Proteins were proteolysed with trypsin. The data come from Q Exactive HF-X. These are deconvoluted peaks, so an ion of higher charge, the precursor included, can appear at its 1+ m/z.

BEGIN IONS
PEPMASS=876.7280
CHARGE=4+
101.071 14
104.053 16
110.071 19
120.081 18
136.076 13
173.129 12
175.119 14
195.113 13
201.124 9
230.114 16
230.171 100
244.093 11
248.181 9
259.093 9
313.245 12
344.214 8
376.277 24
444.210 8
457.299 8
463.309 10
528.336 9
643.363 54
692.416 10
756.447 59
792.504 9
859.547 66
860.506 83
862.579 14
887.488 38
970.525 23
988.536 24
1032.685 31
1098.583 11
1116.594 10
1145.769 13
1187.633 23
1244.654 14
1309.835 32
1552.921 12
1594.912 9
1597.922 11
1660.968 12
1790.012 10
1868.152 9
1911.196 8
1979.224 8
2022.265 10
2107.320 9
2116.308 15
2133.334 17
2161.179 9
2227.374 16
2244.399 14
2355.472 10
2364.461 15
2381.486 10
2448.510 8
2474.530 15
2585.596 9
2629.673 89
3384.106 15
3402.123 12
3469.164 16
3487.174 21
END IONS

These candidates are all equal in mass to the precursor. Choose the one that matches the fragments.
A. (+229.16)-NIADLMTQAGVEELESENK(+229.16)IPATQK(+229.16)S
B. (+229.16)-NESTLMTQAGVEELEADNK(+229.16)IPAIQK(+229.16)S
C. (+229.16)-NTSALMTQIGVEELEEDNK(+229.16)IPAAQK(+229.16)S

Answer: A
Looking at matched b and y ions, we get 16 for A, 2 for B and 2 for C.

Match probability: 99%
Fragment matches:
ion	m/z
tag ion	230.171
y6	860.506
b5	756.447
b4	643.363
b6	887.488
b7	988.536
b9	1187.633
b7-H2O	970.525
imm(M)	104.053
imm(Q)	101.071
b10	1244.654
y11	1660.968
b8-H2O	1098.583
y2	463.309
b8	1116.594
y4	692.416
y12	1790.012
y15	2161.179
b3	528.336
b2	457.299
b1	344.214